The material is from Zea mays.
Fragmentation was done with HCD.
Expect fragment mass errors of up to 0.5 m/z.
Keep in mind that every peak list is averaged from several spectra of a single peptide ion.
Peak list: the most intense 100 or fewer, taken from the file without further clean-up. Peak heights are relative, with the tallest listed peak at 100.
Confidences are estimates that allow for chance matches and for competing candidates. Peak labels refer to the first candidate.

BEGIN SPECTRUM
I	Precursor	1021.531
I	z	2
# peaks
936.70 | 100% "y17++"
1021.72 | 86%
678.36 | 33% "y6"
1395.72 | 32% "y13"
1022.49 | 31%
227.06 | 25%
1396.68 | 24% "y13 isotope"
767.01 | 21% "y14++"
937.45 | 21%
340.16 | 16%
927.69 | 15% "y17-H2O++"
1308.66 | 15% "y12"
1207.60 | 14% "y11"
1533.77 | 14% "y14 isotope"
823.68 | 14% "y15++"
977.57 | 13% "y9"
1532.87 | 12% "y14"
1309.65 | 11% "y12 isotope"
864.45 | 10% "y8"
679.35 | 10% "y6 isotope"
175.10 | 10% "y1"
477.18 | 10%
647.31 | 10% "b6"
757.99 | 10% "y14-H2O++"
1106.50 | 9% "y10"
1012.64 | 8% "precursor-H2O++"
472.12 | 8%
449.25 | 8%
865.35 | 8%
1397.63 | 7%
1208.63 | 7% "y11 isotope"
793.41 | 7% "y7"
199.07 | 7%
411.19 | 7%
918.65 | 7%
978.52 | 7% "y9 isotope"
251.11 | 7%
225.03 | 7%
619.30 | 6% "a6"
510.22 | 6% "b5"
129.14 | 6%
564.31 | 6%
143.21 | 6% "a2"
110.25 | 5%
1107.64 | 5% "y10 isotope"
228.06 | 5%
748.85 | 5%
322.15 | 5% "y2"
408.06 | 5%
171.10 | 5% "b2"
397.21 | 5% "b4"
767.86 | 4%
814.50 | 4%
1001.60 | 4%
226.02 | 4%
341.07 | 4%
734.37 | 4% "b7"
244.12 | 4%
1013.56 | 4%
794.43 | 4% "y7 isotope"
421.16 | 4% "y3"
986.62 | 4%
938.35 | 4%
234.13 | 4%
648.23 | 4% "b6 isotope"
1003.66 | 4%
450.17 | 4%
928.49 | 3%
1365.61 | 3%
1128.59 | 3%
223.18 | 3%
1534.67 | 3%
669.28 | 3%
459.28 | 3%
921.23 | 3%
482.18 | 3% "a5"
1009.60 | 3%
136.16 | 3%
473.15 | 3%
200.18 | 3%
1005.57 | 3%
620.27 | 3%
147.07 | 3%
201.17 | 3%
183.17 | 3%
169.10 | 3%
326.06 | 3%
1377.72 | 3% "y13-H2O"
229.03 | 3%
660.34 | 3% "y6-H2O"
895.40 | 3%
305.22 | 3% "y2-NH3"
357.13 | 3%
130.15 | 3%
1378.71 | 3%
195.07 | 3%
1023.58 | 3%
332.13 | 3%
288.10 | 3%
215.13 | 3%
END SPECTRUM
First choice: AVPELHSTTELADGSIVFR (very strong, 99%)
Molecular formula: C90H144N24O30
Intensity explained: 53%
Backbone bonds with an ion: 14 of 18